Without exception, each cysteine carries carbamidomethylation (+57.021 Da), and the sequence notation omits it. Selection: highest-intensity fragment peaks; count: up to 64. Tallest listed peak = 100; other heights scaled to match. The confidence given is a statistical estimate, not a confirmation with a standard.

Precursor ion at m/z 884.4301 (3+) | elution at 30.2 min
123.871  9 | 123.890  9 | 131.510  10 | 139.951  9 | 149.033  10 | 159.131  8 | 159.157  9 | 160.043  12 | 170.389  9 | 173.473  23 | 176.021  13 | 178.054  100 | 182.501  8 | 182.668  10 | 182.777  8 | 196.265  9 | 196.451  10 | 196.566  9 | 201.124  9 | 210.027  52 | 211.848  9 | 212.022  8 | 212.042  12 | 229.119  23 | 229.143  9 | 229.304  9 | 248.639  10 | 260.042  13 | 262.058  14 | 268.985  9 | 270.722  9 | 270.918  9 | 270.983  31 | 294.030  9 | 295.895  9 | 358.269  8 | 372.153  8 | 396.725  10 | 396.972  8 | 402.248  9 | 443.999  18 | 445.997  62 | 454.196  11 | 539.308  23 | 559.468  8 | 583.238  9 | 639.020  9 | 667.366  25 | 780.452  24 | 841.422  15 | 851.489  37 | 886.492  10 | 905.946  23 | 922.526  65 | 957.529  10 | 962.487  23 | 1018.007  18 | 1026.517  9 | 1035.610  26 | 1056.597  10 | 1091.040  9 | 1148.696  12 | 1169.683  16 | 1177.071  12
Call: IDAGNEQLEECEDLIAALQHQVR
ID confidence: 99%
Modifications: only the fixed ones | Chemical formula: C110H179N33O41S | Calculated mass: 2650.2657 Da | Explained intensity: 36% | Bonds covered: 14 of 22 | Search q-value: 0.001 | Order not shown by the fragments: I1-D2, A3-N5, E10-D13, Q21-R23
Peaks accounted for:
402.248: y3
539.308: y4
667.366: y5
780.452: y6
851.489: y7
922.526: y8
1035.610: y9
1148.696: y10
841.422: y14^2+
905.946: y15^2+
962.487: y16^2+
1026.517: y17^2+
1091.040: y18^2+
229.119: b2
1018.007: y17-NH3^2+
454.196: b5-NH3
583.238: b6-NH3
201.124: a2
372.153: int. NEQ

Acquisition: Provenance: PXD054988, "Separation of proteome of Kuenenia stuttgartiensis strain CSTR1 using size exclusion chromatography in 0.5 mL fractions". Derived from Candidatus Kuenenia stuttgartensis. French press lysis, SEC (Superdex 200, 100 mM ammonium bicarbonate), GAPDH internal standard, DTT/IAA, trypsin digestion, C18 desalting, nano-LC-MS/MS on Orbitrap Fusion, 60 min gradient. The digest was prepared with trypsin. Mass spectrometer Orbitrap Fusion, fragmentation HCD.